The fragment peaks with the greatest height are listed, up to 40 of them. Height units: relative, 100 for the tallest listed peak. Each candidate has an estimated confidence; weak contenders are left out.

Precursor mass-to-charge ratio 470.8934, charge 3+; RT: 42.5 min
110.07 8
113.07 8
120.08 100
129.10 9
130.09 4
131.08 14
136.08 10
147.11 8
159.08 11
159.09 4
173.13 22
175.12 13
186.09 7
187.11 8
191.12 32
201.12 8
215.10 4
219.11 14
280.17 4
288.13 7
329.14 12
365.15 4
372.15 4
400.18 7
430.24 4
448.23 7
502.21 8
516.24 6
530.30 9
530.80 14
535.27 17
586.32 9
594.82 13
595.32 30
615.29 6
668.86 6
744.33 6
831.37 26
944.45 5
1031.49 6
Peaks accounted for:
- y1 +R, 175.12
- y4 +GLC, 448.23
- y5 +S, 535.27
- imm Y, 136.08
Proposed peptide: IQEAYGDVSGLCR (0.80); else anything else (0.20)
Neutral mass: 1409.658 Da

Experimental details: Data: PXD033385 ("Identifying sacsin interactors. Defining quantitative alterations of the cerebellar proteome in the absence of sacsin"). Organisms in this study: Homo sapiens and Mus musculus. Mouse cerebellum lysed in 8 M urea, in-solution trypsin digestion, label-free nLC-ESI-MS/MS on Orbitrap Exploris 480; sacsin immunoprecipitation eluates from differentiated SH-SY5Y cells analysed on Q Exactive HF. Sample details: strain: C57BL/6; material: cerebellum; genotype: Sacs knockout; extract: whole tissue lysate (8 M urea); method: Orbitrap Exploris 480. The digesting enzyme was trypsin. The experiment used HCD for fragmentation.